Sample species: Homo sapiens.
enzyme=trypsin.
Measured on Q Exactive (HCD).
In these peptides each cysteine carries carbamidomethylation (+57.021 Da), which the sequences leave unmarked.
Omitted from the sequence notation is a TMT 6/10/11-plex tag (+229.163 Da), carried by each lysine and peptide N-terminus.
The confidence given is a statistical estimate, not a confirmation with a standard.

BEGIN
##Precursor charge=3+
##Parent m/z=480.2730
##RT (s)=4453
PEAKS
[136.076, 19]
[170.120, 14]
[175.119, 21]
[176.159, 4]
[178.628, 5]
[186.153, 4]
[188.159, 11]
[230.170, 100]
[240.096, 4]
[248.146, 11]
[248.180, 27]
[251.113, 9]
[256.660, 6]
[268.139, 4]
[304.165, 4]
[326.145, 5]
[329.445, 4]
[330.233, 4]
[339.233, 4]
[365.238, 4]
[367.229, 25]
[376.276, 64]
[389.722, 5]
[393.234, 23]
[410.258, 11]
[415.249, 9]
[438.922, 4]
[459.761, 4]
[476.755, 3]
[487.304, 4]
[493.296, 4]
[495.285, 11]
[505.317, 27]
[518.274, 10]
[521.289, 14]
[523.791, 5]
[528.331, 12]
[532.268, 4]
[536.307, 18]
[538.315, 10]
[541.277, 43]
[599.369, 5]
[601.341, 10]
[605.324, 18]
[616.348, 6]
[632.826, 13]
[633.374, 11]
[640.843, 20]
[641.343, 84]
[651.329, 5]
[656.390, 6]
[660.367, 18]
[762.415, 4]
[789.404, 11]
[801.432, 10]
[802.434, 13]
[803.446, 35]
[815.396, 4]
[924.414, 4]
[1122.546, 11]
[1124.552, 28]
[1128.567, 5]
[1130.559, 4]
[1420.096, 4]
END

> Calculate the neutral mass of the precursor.
That works out to 1437.797 Da: (m/z − 1.00728) × 3.

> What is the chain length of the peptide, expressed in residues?
A total of 7 residues.

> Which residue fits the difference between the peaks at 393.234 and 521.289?
Observed 128.055, residue mass 128.059, matched to glutamine (Q).

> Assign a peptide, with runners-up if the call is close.
YQREQEK (confidence 0.99)

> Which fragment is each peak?
376.28	y1+
505.32	y2+
633.37	y3+
762.42	y4+
459.76	y5++
523.79	y6++
393.23	b1+
521.29	b2+
532.27	b6++
487.30	y2-H2O+
616.35	y3-NH3+
660.37	b3-NH3+
789.40	b4-NH3+
365.24	a1+
493.30	a2+
136.08	immonium Y
230.17	intact tag

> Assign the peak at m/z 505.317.
The m/z 505.317 peak is y2+, meaning the last 2 residues (EK), charge 1+.

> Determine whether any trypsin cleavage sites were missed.
Missed sites: 1, after R3.